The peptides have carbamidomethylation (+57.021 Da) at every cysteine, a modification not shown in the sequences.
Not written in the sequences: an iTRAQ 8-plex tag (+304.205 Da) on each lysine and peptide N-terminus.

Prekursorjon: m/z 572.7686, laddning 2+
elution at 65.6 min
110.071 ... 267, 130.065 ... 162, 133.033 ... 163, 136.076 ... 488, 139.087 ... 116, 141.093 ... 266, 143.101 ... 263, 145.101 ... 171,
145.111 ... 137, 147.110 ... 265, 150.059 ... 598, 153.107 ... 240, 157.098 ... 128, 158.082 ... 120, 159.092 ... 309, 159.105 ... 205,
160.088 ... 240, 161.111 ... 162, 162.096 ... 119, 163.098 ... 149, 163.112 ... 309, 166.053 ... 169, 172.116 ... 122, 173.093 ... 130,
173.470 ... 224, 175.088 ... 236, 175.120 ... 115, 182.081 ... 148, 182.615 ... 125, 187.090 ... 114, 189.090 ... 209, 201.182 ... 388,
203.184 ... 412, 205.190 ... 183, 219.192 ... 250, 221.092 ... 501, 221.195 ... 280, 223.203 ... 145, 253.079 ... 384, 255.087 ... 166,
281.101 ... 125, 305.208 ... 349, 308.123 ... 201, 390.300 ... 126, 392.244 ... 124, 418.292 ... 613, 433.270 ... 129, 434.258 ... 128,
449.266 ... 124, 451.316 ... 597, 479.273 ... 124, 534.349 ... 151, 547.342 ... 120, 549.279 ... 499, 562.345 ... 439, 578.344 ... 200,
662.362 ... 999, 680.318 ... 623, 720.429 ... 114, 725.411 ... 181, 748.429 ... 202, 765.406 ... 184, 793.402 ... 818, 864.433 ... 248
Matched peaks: y1 (150.059) | y2 (281.101) | a1 (390.300) | b1 (418.292) | b2 (547.342) | b3 (662.362) | a4 (765.406) | b4 (793.402) | b5 (864.433)
Candidate: IEDMAMM
Match confidence: low
Next best: LEDMAMM, low
The sequence fits with Ile and with Leu.

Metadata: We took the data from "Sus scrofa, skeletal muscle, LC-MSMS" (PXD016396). The sample under study is from Sus scrofa domesticus. Cleaved with trypsin. MS/MS on Orbitrap Fusion, fragmentation by HCD.